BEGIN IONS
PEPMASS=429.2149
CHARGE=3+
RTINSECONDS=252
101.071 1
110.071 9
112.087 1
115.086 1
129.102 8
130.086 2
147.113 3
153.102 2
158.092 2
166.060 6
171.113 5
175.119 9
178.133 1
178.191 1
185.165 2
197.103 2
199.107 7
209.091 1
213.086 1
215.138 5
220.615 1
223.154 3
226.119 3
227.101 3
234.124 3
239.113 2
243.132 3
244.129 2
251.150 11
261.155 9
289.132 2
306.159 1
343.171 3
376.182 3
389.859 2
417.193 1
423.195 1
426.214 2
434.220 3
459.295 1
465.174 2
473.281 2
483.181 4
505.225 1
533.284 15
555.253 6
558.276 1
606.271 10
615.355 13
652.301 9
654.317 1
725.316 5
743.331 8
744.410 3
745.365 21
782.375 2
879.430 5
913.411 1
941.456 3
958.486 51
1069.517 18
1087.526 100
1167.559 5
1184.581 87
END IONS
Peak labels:
y1: 175.119
y2: 306.159
y3: 434.220
y4: 533.284
y6: 745.365
y8: 958.486
y9: 1087.526
y10: 1184.581
b2: 199.107
y1-17: 158.092
y2-17: 289.132
y3-17: 417.193
y8-17: 941.456
y9-18: 1069.517
y10-17: 1167.559
a2: 171.113
internal PE-18: 209.091
internal PD: 213.086
internal PE: 227.101
internal EGR: 343.171
internal PEGRPD: 652.301
imm Q: 101.071
imm R-17: 112.087
Proposed peptides:
1) TPEGRPDVQMR: 0.99
Modifications: none; Calculated monoisotopic mass: 1284.6245 Da; Precursor mass error: -1.2 ppm; Bonds covered: 8 of 10; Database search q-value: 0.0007; Observed mass: 1284.623 Da; Residues the ladder does not order: G4-R5, P6-D7

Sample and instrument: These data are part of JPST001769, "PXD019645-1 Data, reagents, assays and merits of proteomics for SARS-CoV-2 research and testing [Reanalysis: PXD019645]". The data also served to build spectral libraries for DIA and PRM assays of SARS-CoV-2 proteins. Digest: trypsin. What were the spectra measured on? Orbitrap Fusion Lumos.